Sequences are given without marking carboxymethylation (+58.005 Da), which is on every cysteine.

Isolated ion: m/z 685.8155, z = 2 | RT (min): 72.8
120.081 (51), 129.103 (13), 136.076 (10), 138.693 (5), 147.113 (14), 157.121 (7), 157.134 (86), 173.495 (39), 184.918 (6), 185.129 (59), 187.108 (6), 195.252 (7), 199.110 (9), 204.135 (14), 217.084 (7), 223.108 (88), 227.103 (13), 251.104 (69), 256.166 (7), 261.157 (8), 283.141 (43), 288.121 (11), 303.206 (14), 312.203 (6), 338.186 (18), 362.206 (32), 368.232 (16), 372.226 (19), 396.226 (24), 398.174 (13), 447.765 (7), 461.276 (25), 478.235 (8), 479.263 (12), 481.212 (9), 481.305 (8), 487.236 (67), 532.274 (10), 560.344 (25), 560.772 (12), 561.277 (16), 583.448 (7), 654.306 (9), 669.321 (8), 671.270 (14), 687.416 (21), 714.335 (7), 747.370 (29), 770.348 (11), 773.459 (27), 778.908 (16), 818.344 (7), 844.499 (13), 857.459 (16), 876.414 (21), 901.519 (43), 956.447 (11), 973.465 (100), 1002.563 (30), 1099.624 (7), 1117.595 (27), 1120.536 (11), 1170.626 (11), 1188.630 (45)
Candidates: {"SYFPESQNDVGK": 0.99}
PTMs: none
Formula: C60H87N15O22
Mass error: +1.0 ppm
Share of listed intensity explained: 42%
Cleavages seen: 8 of 11
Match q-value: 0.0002
From protein: Ankyrin-3 (ANK3, Q12955)
Position in protein: 4265-4276
Taxon: Homo sapiens
Precursor neutral mass: 1369.616 Da
Interpreted peaks:
imm. F	120.081
y1-H2O	129.103
imm. Y	136.076
y1	147.113
y2-NH3	187.108
y2	204.135
a2	223.108
b2	251.104
y3	303.206
b3	398.174
y9-H2O(2+)	478.235
y9(2+)	487.236
y5	532.274
y10(2+)	560.772
y10(2+) iso1	561.277
int(PESQND)	671.270
y7	747.370
y8	876.414
y9-NH3	956.447
y9	973.465
y10	1120.536

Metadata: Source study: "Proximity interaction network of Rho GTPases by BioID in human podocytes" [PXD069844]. This one is from Homo sapiens. Conditions of this sample: material: immortalized podocytes, streptavidin pulldown; treatment: BioID bait Rac1; genotype: wild type. Enzyme used for proteolysis: trypsin. Analysis was carried out on Orbitrap Fusion.